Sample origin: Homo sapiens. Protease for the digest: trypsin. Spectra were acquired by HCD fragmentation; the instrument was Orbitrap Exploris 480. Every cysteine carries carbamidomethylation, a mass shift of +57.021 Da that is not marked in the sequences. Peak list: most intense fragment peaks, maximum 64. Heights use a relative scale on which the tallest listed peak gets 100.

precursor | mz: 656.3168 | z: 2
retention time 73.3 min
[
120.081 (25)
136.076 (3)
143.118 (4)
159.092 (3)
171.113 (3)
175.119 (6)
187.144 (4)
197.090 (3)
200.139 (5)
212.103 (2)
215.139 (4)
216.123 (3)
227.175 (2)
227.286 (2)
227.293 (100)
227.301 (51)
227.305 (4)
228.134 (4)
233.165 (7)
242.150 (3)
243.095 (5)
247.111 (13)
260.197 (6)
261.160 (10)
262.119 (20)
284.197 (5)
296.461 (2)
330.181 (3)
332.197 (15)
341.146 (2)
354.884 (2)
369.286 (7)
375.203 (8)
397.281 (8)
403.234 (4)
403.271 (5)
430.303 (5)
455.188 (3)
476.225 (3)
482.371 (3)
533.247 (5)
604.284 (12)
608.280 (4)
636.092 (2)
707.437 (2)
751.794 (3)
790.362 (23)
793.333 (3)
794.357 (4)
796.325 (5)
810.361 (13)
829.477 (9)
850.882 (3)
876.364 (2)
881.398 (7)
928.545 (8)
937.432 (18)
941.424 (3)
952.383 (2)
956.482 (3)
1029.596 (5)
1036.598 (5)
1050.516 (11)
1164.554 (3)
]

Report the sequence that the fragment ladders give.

From precursor m/z 656.3168 and charge 2+, the neutral mass comes to 1310.619 Da.

The y ions, taken from the C-terminus, build up from water plus a proton (19.018):
y1 175.119: +156.101 = R
y3 476.225: +301.106 = perhaps D + W (order unknown)
y4 533.247: +57.022 = G
y5 604.284: +71.037 = A
y6 790.362: +186.078 = W
y7 937.432: +147.070 = F
y8 1050.516: +113.084 = L/I
y9 1164.554: +114.038 = N
The whole peptide (MH+) lies 147.07 above the last y ion, matching F

Series: b; read from: N-terminus; start: a proton (1.007):
b2 262.119: +261.112 = perhaps F + N (order unknown)
b3 375.203: +113.084 = L/I

So far the sequence reads FNLFWAG<301.106>R, with masses in place of the unread parts. Leu and Ile weigh the same, so both are written L.

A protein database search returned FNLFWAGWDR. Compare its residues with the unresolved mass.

301.106: WD, 301.106 by calculation
Its calculated mass is 1310.620 Da, and the precursor gives 1310.619.

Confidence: 99%
Interpreted peaks:
175.119	y1
476.225	y3
533.247	y4
604.284	y5
790.362	y6
937.432	y7
1050.516	y8
1164.554	y9
262.119	b2
375.203	b3
120.081	imm. F
159.092	imm. W